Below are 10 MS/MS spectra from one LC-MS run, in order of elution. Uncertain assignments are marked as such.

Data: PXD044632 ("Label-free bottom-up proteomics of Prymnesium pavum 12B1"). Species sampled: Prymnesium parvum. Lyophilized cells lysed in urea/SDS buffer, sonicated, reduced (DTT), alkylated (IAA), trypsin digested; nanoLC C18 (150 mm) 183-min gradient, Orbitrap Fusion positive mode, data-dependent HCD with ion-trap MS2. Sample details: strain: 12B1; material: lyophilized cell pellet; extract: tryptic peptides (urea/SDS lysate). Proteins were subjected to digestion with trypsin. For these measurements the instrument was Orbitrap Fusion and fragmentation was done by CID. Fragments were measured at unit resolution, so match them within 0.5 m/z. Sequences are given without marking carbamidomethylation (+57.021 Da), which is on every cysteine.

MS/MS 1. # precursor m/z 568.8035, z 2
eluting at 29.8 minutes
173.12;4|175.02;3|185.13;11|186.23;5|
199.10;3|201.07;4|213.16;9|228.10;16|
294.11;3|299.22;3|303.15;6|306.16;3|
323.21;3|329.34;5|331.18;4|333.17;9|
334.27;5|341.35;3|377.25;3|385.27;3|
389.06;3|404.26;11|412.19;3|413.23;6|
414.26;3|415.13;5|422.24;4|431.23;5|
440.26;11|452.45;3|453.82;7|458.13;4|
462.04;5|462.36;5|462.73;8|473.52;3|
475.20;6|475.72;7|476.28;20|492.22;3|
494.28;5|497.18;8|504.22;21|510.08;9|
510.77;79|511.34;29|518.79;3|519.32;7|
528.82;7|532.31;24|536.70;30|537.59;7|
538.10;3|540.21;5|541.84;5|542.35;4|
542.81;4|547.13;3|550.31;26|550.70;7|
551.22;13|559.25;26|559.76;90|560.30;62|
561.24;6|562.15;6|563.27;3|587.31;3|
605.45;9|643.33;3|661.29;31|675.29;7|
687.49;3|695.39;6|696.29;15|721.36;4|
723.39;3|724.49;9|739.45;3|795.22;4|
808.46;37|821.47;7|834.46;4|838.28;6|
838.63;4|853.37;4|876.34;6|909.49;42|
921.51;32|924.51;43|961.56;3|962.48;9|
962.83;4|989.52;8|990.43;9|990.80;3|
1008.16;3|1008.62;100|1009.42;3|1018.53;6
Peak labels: y2 at 303.15; y3 at 404.26; y4 at 532.31; y5 at 661.29; y6 at 808.46; y7 at 921.51; y8 at 1008.62; b3 at 329.34; b4 at 476.28; b5 at 605.45; b7 at 834.46; b8 at 962.48; y5-H2O at 643.33; b2-NH3 at 199.10; b5-H2O at 587.31; prec-H2O^2 at 559.76
Best hit: KSLFEQTQR
Certainty: high
Competing matches: nothing close
Chemical formula: C49H81N15O16; Organism: Prymnesium parvum

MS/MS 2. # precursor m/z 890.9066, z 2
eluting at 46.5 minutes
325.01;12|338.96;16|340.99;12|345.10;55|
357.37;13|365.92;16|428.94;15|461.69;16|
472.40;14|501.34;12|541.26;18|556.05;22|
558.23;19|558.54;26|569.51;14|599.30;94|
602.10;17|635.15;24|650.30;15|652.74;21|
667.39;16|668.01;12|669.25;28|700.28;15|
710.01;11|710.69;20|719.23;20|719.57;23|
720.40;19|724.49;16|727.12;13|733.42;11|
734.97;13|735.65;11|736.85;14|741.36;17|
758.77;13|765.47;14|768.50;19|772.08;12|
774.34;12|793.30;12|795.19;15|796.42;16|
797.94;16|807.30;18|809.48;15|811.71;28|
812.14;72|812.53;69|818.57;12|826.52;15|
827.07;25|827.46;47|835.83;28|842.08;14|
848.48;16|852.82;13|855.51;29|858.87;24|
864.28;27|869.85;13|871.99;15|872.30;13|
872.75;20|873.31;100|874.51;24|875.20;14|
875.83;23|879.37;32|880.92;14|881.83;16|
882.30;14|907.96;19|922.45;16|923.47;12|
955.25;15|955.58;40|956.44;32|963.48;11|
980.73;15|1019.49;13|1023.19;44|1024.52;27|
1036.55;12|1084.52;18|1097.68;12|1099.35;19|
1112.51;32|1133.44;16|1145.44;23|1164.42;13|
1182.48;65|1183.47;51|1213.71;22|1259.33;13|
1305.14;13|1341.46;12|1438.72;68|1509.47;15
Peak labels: y5 at 599.30; y8 at 955.58; y9 at 1084.52; y11 at 1341.46; y12 at 1438.72; y14^2 at 812.14; b8 at 826.52; b11 at 1182.48; b10-H2O at 1036.55; a6 at 541.26; prec-H2O^2 at 881.83; b11+i at 1183.47
Best hit: SAPSPEQEPMQPTEPR
Certainty: high
Competing matches: nothing close
Chemical formula: C74H117N21O28S; Organism: Prymnesium parvum

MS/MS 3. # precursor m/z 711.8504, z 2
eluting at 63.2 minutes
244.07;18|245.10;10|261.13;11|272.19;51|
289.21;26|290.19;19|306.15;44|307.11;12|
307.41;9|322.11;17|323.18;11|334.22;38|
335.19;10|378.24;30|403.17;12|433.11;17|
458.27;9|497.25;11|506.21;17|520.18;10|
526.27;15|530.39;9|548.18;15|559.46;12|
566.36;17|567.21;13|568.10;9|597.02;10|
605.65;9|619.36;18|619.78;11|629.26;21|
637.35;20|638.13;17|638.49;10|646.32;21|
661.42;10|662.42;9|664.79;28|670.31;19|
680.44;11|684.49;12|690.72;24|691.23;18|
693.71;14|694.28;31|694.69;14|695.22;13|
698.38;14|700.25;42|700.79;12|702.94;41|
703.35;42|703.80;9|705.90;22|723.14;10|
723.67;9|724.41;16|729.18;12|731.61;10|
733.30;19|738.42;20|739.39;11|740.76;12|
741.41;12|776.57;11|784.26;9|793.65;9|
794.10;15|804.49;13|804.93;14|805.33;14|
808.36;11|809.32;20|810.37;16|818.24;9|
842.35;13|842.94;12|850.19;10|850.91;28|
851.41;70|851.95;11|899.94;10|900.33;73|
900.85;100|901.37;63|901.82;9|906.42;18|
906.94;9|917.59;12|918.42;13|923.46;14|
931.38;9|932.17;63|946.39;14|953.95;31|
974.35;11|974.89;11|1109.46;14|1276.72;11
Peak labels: y3 at 378.24; y4 at 506.21; y5 at 619.36; y9 at 946.39; y10 at 1109.46; b7 at 733.30; b8 at 804.49; b9 at 917.59; b12 at 1276.72; prec-H2O^2 at 703.35
Best hit: ALEYGAQALQCAK
Certainty: fairly high
Competing matches: nothing close
Chemical formula: C61H99N17O20S; Organism: Prymnesium parvum

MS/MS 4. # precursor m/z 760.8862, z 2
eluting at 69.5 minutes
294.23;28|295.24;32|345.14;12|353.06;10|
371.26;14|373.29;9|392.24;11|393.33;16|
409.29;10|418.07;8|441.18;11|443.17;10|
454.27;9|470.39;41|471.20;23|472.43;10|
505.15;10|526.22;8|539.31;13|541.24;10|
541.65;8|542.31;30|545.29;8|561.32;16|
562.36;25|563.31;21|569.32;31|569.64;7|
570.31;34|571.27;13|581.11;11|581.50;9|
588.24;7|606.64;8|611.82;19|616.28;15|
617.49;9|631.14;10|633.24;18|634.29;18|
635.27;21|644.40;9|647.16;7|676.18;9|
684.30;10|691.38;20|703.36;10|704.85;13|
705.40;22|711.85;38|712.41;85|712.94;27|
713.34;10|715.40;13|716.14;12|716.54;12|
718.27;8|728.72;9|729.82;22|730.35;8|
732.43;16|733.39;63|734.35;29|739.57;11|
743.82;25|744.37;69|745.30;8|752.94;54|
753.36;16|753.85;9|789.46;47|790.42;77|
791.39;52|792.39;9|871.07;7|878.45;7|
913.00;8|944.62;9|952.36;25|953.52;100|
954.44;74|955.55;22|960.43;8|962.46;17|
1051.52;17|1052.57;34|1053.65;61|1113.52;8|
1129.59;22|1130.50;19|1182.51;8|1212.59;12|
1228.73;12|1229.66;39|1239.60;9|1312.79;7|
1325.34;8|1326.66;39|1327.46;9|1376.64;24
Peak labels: y2 at 294.23; y3 at 393.33; y5 at 561.32; y8 at 789.46; y10 at 1051.52; y14^2 at 711.85; b5 at 470.39; b6 at 569.32; b10 at 960.43; a6 at 541.24; y7 or b7 at 732.43
Best hit: VPSGEVYGGNPAVFK
Certainty: fairly high
Competing matches: nothing close
Chemical formula: C70H105N17O21; Organism: Prymnesium parvum

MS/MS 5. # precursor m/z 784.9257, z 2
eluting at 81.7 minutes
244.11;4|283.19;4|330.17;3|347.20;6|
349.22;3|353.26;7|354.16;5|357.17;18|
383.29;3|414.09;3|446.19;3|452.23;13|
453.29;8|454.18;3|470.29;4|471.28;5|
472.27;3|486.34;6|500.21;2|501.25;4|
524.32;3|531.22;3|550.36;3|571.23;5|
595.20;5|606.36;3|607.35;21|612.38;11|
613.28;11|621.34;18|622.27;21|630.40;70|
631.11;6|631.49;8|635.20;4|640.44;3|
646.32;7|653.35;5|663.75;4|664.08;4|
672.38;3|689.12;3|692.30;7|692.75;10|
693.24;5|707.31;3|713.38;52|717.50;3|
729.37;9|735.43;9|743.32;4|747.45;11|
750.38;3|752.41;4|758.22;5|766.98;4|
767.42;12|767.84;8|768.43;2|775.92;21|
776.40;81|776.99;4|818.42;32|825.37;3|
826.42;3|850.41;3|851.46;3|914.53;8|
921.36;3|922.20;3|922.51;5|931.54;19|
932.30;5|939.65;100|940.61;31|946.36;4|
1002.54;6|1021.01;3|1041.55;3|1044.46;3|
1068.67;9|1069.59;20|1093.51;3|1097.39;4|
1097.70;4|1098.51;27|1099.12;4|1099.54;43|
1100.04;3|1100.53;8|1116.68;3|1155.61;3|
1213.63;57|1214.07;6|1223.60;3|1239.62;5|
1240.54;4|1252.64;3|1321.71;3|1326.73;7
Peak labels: y3 at 349.22; y6 at 630.40; y9 at 939.65; y10 at 1068.67; b5 at 501.25; b13 at 1321.71; b6-NH3 at 613.28; b9-NH3 at 922.51; y6-H2O or b6-H2O at 612.38; prec-H2O^2 at 776.40; y9+i at 940.61
Best hit: LDANSEPVIPALTTK
Certainty: high
Competing matches: nothing close
Chemical formula: C69H117N17O24; Organism: Prymnesium parvum

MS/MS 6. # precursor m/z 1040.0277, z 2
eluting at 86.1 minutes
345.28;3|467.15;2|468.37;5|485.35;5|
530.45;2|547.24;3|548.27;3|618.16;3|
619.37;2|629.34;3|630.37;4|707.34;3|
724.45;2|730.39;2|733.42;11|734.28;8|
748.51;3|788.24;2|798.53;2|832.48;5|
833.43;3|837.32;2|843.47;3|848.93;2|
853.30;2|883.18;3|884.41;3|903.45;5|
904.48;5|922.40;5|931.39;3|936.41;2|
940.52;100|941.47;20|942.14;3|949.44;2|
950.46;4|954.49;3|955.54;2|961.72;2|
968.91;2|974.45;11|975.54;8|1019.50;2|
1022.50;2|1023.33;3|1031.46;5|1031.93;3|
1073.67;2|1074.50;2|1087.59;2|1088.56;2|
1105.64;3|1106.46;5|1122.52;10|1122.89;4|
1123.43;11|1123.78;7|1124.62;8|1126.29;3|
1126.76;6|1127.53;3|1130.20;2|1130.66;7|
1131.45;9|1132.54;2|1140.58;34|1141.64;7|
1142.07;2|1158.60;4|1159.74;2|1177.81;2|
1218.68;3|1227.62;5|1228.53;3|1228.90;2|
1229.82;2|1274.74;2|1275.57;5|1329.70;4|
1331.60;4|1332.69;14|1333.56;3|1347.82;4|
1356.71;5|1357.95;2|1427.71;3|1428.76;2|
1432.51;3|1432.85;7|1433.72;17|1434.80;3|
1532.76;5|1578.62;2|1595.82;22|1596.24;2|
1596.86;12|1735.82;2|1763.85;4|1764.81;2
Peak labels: y3 at 345.28; y5 at 547.24; y7 at 733.42; y8 at 832.48; y9 at 903.45; y10 at 974.45; y11 at 1073.67; y12 at 1130.66; y14 at 1274.74; y15 at 1331.60; y16 at 1432.85; b7 at 748.51; b12 at 1105.64; b17 at 1532.76; b7-H2O at 730.39; b12-H2O at 1087.59; b13-H2O at 1158.60; b14-H2O at 1229.82; a16 at 1433.72; y8+i at 833.43; y10+i at 975.54; b13-H2O+i at 1159.74
Best hit: GTLLYVTGGSGVAAVDASDPTK
Certainty: fairly high
Competing matches: nothing close
Chemical formula: C90H147N23O33; Organism: Prymnesium parvum

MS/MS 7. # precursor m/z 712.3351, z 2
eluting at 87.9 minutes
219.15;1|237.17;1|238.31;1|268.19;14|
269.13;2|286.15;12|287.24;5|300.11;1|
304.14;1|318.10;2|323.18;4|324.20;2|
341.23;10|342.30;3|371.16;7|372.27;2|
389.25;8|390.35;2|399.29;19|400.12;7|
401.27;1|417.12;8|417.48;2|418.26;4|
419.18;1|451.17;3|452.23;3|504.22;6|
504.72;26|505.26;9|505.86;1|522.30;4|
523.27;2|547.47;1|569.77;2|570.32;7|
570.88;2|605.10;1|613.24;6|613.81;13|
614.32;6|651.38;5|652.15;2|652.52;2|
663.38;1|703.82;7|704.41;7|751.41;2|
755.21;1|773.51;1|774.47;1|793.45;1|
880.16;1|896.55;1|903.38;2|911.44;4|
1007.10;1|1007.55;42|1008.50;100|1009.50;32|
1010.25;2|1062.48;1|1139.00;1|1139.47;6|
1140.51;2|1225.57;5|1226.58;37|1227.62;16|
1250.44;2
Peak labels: y3 at 451.17; y4 at 522.30; y5 at 651.38; y8 at 1007.55; y8^2 at 504.72; y10 at 1225.57; y10^2 at 613.24; b3 at 286.15; b4 at 417.12; y4-NH3 at 505.26; b3-H2O at 268.19; b4-H2O at 399.29; a4 at 389.25; b4-H2O+i at 400.12
Best hit: VVSMPCVEAFER
Certainty: high
Competing matches: nothing close
Chemical formula: C61H98N16O19S2; Organism: Prymnesium parvum

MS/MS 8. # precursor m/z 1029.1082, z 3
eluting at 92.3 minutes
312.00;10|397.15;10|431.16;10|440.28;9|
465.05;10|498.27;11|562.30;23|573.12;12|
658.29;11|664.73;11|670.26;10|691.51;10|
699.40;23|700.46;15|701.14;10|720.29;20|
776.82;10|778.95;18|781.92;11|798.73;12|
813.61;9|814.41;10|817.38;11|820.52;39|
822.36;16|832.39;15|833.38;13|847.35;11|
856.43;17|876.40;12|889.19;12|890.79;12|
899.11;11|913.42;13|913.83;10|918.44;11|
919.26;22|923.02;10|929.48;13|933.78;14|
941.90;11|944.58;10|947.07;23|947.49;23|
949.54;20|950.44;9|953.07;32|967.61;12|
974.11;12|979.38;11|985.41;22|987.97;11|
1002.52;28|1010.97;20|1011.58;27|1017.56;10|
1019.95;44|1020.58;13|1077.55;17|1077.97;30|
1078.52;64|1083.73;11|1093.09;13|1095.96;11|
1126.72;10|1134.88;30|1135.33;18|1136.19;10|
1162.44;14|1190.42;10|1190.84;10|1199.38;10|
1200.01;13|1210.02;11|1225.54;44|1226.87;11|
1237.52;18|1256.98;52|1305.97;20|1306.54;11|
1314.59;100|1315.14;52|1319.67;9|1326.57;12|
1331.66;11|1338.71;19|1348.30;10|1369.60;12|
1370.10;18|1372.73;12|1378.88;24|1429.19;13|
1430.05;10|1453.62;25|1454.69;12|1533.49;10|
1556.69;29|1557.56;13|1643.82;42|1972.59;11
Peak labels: y6 at 699.40; y8 at 913.42; y13^2 at 776.82; y17^2 at 1019.95; y18^2 at 1077.55; y19^2 at 1134.88; y20^2 at 1200.01; y21^2 at 1256.98; y22^2 at 1314.59; y23^2 at 1378.88; y24^2 at 1429.19; b5 at 573.12; b7 at 817.38; b13 at 1533.49; b16^2 at 953.07; b4-H2O at 440.28; b6-H2O at 670.26
Best hit: DLTQDDEDDEDEIIEEHMDVPAMKPR
Certainty: high
Competing matches: nothing close
Chemical formula: C126H197N33O53S2; Organism: Prymnesium parvum

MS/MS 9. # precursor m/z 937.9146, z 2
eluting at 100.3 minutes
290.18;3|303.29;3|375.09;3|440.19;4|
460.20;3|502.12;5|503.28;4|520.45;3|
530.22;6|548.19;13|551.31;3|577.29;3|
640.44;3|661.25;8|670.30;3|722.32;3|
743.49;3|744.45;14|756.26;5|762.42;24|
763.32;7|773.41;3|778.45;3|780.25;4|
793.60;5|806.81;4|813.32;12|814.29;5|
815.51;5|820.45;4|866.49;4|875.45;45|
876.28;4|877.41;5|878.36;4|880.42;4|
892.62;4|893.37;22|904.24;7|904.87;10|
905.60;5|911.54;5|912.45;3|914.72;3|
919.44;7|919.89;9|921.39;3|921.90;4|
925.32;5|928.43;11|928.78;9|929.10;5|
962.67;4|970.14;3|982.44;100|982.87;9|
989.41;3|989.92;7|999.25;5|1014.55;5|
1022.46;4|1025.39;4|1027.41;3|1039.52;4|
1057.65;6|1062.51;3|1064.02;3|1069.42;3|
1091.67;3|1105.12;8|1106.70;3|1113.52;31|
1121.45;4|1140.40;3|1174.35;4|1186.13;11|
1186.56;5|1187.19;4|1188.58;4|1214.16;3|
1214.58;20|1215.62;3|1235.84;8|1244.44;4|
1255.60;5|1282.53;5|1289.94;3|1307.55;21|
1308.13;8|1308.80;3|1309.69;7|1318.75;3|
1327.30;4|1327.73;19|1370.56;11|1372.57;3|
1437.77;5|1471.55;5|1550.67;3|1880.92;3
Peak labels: y6 at 756.26; y8 at 982.44; y9 at 1113.52; y10 at 1214.58; y11 at 1327.73; b5 at 548.19; b6 at 661.25; b7 at 762.42; b8 at 893.37; y11-H2O at 1309.69; b5-H2O at 530.22; b7-H2O at 744.45; b8-H2O at 875.45; b11-H2O at 1188.58; a5 at 520.45; prec-H2O^2 at 928.78; b7+i at 763.32; b8-H2O+i at 876.28; y10+i at 1215.62
Best hit: GYDLVLTMPESM(ox)SMER
Certainty: low
Competing matches: GYDLVLTMPESMSM(ox)ER (low)
The doubt is over which residue is modified.
Organism: Prymnesium parvum

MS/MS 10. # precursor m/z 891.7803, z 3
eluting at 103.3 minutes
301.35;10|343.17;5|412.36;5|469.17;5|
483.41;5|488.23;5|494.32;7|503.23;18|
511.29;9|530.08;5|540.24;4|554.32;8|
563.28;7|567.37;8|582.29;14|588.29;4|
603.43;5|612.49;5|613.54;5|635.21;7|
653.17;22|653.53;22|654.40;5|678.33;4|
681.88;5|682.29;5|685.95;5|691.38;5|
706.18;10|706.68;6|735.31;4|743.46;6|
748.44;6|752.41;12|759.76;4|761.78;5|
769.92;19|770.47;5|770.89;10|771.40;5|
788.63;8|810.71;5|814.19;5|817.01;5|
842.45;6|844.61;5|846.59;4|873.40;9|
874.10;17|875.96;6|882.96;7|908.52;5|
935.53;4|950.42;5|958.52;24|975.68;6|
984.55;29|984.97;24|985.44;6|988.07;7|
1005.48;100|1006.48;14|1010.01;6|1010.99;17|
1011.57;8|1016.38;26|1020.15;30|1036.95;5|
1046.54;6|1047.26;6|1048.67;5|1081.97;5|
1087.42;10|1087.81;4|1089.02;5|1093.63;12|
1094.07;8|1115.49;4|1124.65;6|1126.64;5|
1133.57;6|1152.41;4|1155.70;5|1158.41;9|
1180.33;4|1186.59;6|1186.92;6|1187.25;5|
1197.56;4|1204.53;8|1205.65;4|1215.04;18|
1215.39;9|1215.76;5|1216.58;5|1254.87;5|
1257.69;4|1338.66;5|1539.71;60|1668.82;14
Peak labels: y8 at 752.41; y10 at 908.52; y11 at 1005.48; y11^2 at 503.23; y12 at 1133.57; y12^2 at 567.37; y13 at 1204.53; y20^2 at 1010.99; y21^2 at 1046.54; y22^2 at 1081.97; b5 at 412.36; b6 at 511.29; b7 at 582.29; b8 at 653.17; b17 at 1668.82; y12-H2O at 1115.49; y13-H2O at 1186.59; y11+i at 1006.48; y13+i at 1205.65
Best hit: ALGGLVAAPFLDESQAQPGVDSSGTSAK
Certainty: fairly high
Competing matches: nothing close
Chemical formula: C115H185N31O42; Organism: Prymnesium parvum